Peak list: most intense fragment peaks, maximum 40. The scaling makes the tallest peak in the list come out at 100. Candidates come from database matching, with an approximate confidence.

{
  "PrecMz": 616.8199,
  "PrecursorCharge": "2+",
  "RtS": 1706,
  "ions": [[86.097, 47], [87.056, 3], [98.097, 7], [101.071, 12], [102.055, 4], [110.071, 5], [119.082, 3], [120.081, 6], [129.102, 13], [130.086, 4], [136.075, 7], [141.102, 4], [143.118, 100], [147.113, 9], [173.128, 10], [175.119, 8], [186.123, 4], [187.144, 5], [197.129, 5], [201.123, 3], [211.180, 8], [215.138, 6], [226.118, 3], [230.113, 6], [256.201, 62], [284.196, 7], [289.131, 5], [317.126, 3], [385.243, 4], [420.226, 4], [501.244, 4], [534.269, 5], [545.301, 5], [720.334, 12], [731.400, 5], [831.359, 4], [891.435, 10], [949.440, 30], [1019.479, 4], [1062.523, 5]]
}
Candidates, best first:
#1 (+57.02)-LITQGENC(+57.02)IK (0.90)
Modifications: carbamidomethylation on the N-terminus and carbamidomethylation on C8
Calculated monoisotopic mass: 1231.6231 Da
Precursor mass error: +1.8 ppm
Share of listed intensity explained: 77%
Cleavages seen: 7 of 9
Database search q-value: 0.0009
Order not shown by the fragments: G5-E6, C8-I9
Fragment matches: 86.097 (immonium L/I); 87.056 (immonium N); 101.071 (immonium Q); 102.055 (immonium E); 129.102 (y1-H2O); 130.086 (y1-NH3); 143.118 (a1); 147.113 (y1); 187.144 (internal IT-CO); 197.129 (internal IT-H2O); 215.138 (internal IT); 230.113 (internal TQ); 256.201 (a2); 284.196 (b2); 385.243 (b3); 420.226 (y3); 534.269 (y4); 720.334 (y6); 831.359 (y7-NH3); 949.440 (y8); 1062.523 (y9)

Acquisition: Protein cleavage by trypsin. The data were collected using HCD fragmentation.